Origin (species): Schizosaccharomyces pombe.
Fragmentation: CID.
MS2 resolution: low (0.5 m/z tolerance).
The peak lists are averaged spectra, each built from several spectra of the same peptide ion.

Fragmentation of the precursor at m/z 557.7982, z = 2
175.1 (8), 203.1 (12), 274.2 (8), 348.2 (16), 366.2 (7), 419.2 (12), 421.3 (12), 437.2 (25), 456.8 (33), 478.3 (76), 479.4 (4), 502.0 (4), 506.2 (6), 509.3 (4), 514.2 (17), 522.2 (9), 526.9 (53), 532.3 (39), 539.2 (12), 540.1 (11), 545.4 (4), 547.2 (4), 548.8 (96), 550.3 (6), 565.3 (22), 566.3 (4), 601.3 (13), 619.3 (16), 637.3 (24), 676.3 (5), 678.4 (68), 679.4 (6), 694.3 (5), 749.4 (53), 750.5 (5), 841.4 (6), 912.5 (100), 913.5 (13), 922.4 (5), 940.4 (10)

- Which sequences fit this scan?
  TTYAISGFVR (very strong)

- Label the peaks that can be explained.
  203.1: b2, 274.2: y2, 348.2: b3-H2O, 366.2: b3, 419.2: b4-H2O, 421.3: y3, 437.2: b4, 456.8: y8++, 478.3: y4, 479.4: y4 isotope, 532.3: b5-H2O, 547.2: y5-H2O, 548.8: p-H2O++, 550.3: b5, 565.3: y5, 566.3: y5 isotope, 619.3: b6-H2O, 637.3: b6, 676.3: b7-H2O, 678.4: y6, 679.4: y6 isotope, 694.3: b7, 749.4: y7, 750.5: y7 isotope, 841.4: b8, 912.5: y8, 913.5: y8 isotope, 922.4: b9-H2O, 940.4: b9

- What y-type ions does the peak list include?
  y2, y3, y4, y5, y6, y7 and y8.

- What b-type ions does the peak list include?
  b2, b3, b4, b5, b6, b7, b8 and b9.

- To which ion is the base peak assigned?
  The ion at m/z 912.5 is y8, corresponding to the last 8 residues (YAISGFVR), charge 1+.

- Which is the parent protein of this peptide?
  Small ribosomal subunit protein eS21 (rps21, P05764), residues 51 to 60.